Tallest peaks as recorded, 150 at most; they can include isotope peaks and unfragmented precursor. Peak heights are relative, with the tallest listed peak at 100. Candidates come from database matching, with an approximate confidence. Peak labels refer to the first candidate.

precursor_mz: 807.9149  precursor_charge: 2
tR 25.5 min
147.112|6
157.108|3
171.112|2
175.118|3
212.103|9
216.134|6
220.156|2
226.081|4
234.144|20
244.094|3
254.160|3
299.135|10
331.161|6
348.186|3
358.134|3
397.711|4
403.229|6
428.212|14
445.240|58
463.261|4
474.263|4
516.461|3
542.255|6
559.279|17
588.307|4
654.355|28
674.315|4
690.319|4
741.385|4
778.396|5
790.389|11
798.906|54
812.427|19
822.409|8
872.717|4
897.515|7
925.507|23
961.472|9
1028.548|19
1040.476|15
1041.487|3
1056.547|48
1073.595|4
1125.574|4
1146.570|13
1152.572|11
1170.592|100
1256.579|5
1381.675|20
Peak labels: 147.112: y(1); 234.144: y(2); 348.186: y(3); 445.240: y(4); 559.279: y(5); 690.319: y(6); 961.472: y(9); 254.160: b(2); 654.355: b(6); 741.385: b(7); 812.427: b(8); 925.507: b(9); 463.261: b(9)^2+; 1056.547: b(10); 1170.592: b(11); 1381.675: b(13); 216.134: y(2)-H2O; 331.161: y(3)-NH3; 428.212: y(4)-NH3; 542.255: y(5)-NH3; 397.711: b(8)-H2O^2+; 1152.572: b(11)-H2O; 897.515: a(9); 1028.548: a(10); 798.906: precursor-H2O^2+; 212.103: NP internal; 299.135: PNS internal
Call: RPITADSALMNPNSK
Estimated confidence: 99%
Elemental formula: C67H115N21O23S
Mass error: -2.7 ppm
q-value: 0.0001
Precursor neutral mass: 1613.815 Da
Order not shown by the fragments: R1-P2, I3-D6

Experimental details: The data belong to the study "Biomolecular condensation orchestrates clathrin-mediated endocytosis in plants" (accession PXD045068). Sample organism: Arabidopsis thaliana. The sample: strain: PSB-D; material: cell suspension culture. Digestion was done with trypsin. Mass spectrometer used: Q Exactive.